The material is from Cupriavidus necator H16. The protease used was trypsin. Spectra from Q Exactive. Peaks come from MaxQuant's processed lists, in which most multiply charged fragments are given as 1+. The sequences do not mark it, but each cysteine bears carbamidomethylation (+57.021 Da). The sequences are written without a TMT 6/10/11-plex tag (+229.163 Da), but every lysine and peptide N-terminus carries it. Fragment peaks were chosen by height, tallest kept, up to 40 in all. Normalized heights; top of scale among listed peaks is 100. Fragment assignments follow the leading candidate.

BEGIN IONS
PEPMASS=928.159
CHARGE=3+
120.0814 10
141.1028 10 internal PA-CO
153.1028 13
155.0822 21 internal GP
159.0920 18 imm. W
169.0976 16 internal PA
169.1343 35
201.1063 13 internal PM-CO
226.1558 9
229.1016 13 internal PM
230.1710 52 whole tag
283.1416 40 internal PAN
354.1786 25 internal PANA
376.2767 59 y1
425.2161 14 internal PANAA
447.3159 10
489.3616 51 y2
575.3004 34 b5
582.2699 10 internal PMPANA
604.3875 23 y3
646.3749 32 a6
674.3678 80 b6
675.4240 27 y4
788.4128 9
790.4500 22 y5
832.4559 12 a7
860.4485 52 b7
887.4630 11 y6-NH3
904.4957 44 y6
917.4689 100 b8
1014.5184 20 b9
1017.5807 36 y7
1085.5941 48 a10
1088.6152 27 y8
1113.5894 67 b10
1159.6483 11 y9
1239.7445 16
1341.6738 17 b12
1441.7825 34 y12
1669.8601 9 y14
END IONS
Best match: SGGSGVWGPVPMPANAALNDADLK
Estimated confidence: firm
Modified residues: only the fixed ones | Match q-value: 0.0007 | From protein: C-type cytochrome (H16_A3570, Q0K5U3) | Protein positions: 72-95 | Taxon: Cupriavidus necator | Neutral mass: 2781.455 Da | Residues the ladder does not order: S1-G5, P11-M12, P13-N15